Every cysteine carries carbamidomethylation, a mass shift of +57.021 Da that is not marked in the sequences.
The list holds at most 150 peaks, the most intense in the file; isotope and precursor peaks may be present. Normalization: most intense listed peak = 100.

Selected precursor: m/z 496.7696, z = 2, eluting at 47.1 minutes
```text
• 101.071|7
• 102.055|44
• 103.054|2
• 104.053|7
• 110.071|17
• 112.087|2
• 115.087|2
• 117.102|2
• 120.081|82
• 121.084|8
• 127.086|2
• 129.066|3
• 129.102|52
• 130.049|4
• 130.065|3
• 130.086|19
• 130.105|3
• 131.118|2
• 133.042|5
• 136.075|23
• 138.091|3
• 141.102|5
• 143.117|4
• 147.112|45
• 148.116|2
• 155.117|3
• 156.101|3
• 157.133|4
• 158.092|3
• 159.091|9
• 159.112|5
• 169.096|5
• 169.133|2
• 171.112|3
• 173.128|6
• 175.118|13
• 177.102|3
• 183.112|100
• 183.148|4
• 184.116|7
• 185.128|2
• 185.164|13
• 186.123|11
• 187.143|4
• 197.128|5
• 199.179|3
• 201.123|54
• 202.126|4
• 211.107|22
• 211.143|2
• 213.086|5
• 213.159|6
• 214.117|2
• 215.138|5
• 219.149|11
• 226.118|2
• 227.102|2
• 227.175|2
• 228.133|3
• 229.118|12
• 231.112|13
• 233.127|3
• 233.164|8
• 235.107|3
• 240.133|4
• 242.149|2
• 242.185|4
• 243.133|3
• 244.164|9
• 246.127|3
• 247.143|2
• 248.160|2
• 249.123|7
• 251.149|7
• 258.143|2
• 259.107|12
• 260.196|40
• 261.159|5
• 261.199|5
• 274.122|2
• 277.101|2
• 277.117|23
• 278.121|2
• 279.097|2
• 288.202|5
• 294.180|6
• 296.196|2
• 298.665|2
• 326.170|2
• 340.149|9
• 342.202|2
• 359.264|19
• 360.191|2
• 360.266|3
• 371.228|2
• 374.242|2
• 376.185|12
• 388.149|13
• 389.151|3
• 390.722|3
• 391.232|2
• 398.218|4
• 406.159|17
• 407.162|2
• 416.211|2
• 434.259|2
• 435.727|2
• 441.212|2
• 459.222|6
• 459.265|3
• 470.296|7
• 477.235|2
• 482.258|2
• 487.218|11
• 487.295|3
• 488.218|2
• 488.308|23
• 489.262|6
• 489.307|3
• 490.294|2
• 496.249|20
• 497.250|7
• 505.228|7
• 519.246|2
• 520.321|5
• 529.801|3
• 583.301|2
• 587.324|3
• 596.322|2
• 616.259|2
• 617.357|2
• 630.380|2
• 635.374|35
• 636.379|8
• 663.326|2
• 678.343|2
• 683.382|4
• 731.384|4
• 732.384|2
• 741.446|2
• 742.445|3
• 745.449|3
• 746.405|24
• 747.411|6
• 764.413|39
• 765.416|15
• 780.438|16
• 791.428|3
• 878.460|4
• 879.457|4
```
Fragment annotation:
* 147.11 = y1
* 260.20 = y2
* 359.26 = y3
* 488.31 = y4
* 635.37 = y5
* 764.41 = y6
* 229.12 = b2
* 505.23 = b4
* 129.10 = y1-H2O
* 130.09 = y1-NH3
* 242.19 = y2-H2O
* 470.30 = y4-H2O
* 746.41 = y6-H2O
* 211.11 = b2-H2O
* 340.15 = b3-H2O
* 487.22 = b4-H2O
* 616.26 = b5-H2O
* 102.06 = a1
* 201.12 = a2
* 477.24 = a4
* 185.16 = int. VL-CO
* 213.16 = int. VL
* 249.12 = int. EF-CO
* 259.11 = int. EF-H2O
* 277.12 = int. EF
* 342.20 = int. EVL
* 376.19 = int. VEF
* 388.15 = int. EFE-H2O
* 406.16 = int. EFE
* 120.08 = immonium F
* 121.08 = immonium F+i
* 148.12 = y1+i
* 202.13 = a2+i
* 261.20 = y2+i
* 278.12 = int. EF+i
* 360.27 = y3+i
* 389.15 = int. EFE-H2O+i
* 407.16 = int. EFE+i
* 488.22 = b4-H2O+i
* 489.31 = y4+i
* 636.38 = y5+i
* 747.41 = y6-H2O+i
* 765.42 = y6+i
Top hit: EVEFEVLK, probability 0.99
Mods: none; Theoretical neutral mass: 991.5226 Da; Mass error: +2.0 ppm; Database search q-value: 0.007; Measured neutral mass: 991.525 Da; Stretches of unproven order: E1-V2

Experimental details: The sample under study is from Actinia fragacea. Experimental condition: material: nematocysts; extract: SDT buffer protein extract, trypsin digest. Enzyme used for proteolysis: trypsin. Instrument used: Q Exactive HF.